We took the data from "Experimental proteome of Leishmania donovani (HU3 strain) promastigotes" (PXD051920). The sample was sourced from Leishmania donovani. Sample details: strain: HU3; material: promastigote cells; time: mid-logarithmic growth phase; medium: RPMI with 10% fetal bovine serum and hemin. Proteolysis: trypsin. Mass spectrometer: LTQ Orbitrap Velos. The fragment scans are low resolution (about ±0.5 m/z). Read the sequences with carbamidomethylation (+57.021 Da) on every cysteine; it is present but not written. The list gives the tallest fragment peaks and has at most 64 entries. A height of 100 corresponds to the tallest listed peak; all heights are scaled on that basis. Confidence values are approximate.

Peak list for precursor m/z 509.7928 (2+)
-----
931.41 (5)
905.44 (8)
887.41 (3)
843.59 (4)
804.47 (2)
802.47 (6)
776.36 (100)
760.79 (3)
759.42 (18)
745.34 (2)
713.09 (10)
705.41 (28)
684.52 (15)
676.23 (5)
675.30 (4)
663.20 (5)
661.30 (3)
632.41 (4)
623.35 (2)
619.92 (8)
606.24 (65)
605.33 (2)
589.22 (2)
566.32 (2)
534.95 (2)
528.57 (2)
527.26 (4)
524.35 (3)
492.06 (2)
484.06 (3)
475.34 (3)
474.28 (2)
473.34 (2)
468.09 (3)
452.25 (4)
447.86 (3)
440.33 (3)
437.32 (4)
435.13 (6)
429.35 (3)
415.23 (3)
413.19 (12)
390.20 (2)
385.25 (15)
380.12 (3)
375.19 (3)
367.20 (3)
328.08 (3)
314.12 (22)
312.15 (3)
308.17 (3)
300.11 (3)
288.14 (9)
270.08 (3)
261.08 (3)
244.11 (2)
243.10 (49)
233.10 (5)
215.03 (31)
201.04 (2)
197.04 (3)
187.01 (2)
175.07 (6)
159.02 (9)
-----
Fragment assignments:
  175.07 y1 +R
  288.14 y2 +L
  435.13 y3 +F
  606.24 y5 +NG
  705.41 y6 +V
  776.36 y7 +A
  905.44 y8 +E
  243.10 b2 +LE
  314.12 b3 +A
  413.19 b4 +V
  527.26 b5 +N
  474.28 y4-18
  589.22 y5-17
  759.42 y7-17
  887.41 y8-18
  566.32 b6-18
  215.03 a2
  385.25 a4
Assignment: LEAVNGFLR
Assignment confidence: 0.99
Not ruled out: none
PTMs: none
Chemical formula: C46H75N13O13
Theoretical neutral mass: 1017.5607 Da
Precursor error: +10.1 ppm
Bonds covered: 8 of 8
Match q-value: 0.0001
Protein match: Hypothetical_protein_conserved (CGC20_18540, A0A504XRT4)
Residues: 289-297
Measured neutral mass: 1017.571 Da